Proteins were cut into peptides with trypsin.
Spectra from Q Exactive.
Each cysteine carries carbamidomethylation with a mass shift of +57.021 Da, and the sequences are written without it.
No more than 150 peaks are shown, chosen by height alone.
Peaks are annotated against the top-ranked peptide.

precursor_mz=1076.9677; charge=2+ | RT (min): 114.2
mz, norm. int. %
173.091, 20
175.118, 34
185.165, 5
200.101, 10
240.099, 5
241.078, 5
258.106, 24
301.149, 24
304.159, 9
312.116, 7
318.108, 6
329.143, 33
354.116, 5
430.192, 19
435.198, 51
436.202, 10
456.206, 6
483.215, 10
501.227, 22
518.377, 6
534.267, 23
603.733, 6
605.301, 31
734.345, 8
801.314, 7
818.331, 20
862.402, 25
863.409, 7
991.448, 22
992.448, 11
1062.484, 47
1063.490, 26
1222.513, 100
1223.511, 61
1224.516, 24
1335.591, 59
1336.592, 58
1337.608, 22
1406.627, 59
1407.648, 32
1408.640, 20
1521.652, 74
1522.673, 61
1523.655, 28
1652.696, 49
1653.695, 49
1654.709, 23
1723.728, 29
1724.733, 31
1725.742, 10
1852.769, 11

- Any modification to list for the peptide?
  The answer is no.

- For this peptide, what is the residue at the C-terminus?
  Arginine, written R.

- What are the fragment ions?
  175.118 y1
304.159 y2
435.198 y3
534.267 y4
605.301 y5
734.345 y6
862.402 y7
991.448 y8
1062.484 y9
1222.513 y10
1335.591 y11
1406.627 y12
1521.652 y13
1652.696 y14
1723.728 y15
1852.769 y16
173.091 b2
301.149 b3
430.192 b4
501.227 b5
818.331 b8
483.215 b5-H2O
200.101 int AQ
258.106 int QE
318.108 int AMD
329.143 int AQE
436.202 y3 13C
863.409 y7 13C
992.448 y8 13C
1063.490 y9 13C
1223.511 y10 13C
1224.516 y10 13C2
1336.592 y11 13C
1653.695 y14 13C
1654.709 y14 13C2
1724.733 y15 13C
1725.742 y15 13C2

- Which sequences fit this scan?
  TAQEAMDALCAEQEAVMER (0.99)

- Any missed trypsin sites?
  None.

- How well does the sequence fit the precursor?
  theoretical_mz=1076.9690; error=-1.2 ppm.

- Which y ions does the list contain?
  y1, y2, y3, y4, y5, y6, y7, y8, y9, y10, y11, y12, y13, y14, y15 and y16.